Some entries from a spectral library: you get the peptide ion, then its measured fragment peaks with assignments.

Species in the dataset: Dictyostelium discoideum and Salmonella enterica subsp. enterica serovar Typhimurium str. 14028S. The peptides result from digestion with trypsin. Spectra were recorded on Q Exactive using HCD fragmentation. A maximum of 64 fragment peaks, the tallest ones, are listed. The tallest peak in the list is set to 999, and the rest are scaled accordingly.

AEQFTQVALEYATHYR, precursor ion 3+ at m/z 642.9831
101.07 707 imm Q
102.05 410 imm E
110.07 201 imm H
119.08 83
120.08 999 imm F
127.09 72
128.11 72
129.06 98
129.10 362
130.09 196
136.08 620 imm Y
143.12 230 internal-VA-CO
147.11 260
155.08 280
157.13 80
171.11 75 internal-VA
173.09 853 a2
173.13 352
175.12 354 y1
183.15 74
199.18 94
200.14 100 internal-QV-CO
201.09 654 b2
201.12 363
212.10 100 internal-TQ-H2O
215.14 256 internal-LE-CO
228.13 91 internal-QV
229.12 81
230.11 472 internal-TQ
240.10 75 internal-EQ-H2O
243.13 73 internal-LE
258.11 87 internal-EQ
261.16 79
284.16 93
314.21 78
329.14 218 b3
329.18 212 internal-TQV
338.18 109 y2
359.17 324 internal-QFT-H2O
360.15 84
377.18 85 internal-QFT
435.76 84
449.73 81
461.21 89 y7-H2O++
470.20 89
475.24 101 y3
544.31 81
562.28 222 y9++
576.29 310 y4
647.32 338 y5
667.83 79
696.35 77
757.36 81
810.39 692 y6
854.92 106 y14-H2O++
855.41 91 y14-NH3++
869.52 117
870.52 173
910.44 97
922.43 79
939.43 447 y7
1052.51 390 y8
1123.55 654 y9
1222.60 342
Reliability: 0.99

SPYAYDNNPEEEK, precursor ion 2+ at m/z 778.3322
115.00 70
119.05 97
129.10 270 y1-H2O
130.09 62 y1-NH3
136.08 999 imm Y
147.11 124 y1
157.10 418 a2
185.09 429 b2
207.11 66
233.13 103
252.53 62
258.14 77 y2-H2O
330.14 238 b3-H2O
332.16 81 internal-PYA
348.15 496 b3
391.20 67 a4
419.19 360 b4
485.18 66 internal-PEEE
565.32 61
578.27 59
631.29 403 y5
714.38 85
739.05 61
745.33 72 y6
859.37 139 y7
974.39 146 y8
1137.47 622 y9
1138.43 207
1208.49 341 y10
1371.56 88 y11
Reliability: 0.99

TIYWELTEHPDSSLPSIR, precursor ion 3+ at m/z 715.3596
101.07 73
110.07 94 imm H
120.08 146
127.09 47
129.10 93
136.08 276 imm Y
136.08 16
142.12 16
143.12 71
147.11 44
159.08 19
159.09 70 imm W
173.09 20
175.12 91 y1
185.16 15
187.14 999 a2
191.08 91
197.13 18 b2-H2O
201.12 19 internal-SL
215.14 297 b2
221.13 15
240.13 32
243.13 22 internal-EL
256.20 21
258.14 35
267.11 43 internal-EH
316.13 48 internal-WE
322.15 114 internal-YW-CO
326.17 15
333.18 16
350.15 147 internal-YW
368.15 17 internal-TEH
378.20 34 b3
472.28 114 y4
479.19 67 internal-YWE
481.24 15 internal-LTEH
545.78 21 y10-H2O++
554.79 38 y10++
555.29 42 y10++ 13C
564.28 18 b4
610.28 36
669.83 58 y12++
672.40 18 y6
726.38 126 y13++
735.37 41
759.43 125 y7
781.88 53 y14-H2O++
790.90 187 y14++
796.36 21
822.36 16
834.43 34
874.46 18 y8
883.94 113 y15++
884.44 143 y15++ 13C
931.42 19
959.41 45
965.46 141 y16++
971.51 454 y9
973.50 47
1108.58 100 y10
1145.64 21
1237.59 51
1338.64 44
1581.74 16
Reliability: 0.99

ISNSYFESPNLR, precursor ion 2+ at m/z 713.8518
102.05 52 imm E
110.07 57
120.08 185 imm F
129.10 208
130.09 191
136.08 339 imm Y
141.10 53
143.12 157
147.11 167
157.13 173
159.09 52
173.13 205 a2
175.12 207 y1
178.05 343
183.11 54 b2-H2O
185.13 200
201.12 95 b2
202.08 230
204.13 253
210.02 96
223.08 59
227.18 59
228.13 61
249.12 56
261.16 220
277.08 196
289.11 63 internal-SNS
331.16 210
348.12 92
374.24 84
412.14 57
434.17 79
482.27 62 y4-NH3
499.30 261 y4
509.30 53
520.24 58
534.25 66
586.33 475 y5
587.32 69
626.40 301
639.30 56
692.33 73
710.28 57
731.38 59
749.34 59
794.38 171
795.38 175
829.45 60
830.46 166
852.41 59
862.44 999 y7
893.45 89
894.45 248
964.49 53
965.49 99
1025.50 470 y8
1026.49 68
1093.50 54
1094.51 173 y9-H2O
1112.51 264
1113.53 60
1226.56 163 y10
1227.55 60
1313.59 77 y11
Reliability: 0.99

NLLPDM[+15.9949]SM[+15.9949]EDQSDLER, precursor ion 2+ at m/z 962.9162
112.06 23
121.37 21
169.07 24
175.12 135 y1
178.05 28
182.62 21
183.11 29
185.01 24
185.09 30 internal-PD-CO
200.14 999 a2
213.09 119 internal-PD
228.13 997 b2
239.09 24
265.89 23
282.18 107
291.02 25
299.06 39
304.16 45 y2
323.21 122 b3-H2O
324.19 138 b3-NH3
325.12 23
325.20 22
341.22 723 b3
360.12 96 internal-PDM[+15.9949]
417.24 208 y3
511.87 26
532.26 28 y4
619.30 145 y5
686.77 29 y11++
718.32 28
728.81 40
729.32 43
747.36 199 y6
751.80 91
760.81 582 y13-CH4SO++
783.80 39 y13-H2O++
784.30 111 y13-NH3++
792.67 36
792.81 786 y13++
817.35 185 y14-CH4SO++
820.23 30
849.35 200 y14++
862.38 150 y7
991.42 103
1074.46 33
1225.49 47 y10
1308.53 42 y11-CH4SO
1423.56 30 y12-CH4SO
1456.62 188
1457.59 136
1487.55 32 y12
1520.61 389 y13-CH4SO
1567.59 33 y13-NH3
1584.61 321 y13
1585.63 247
1586.60 43
Reliability: 0.99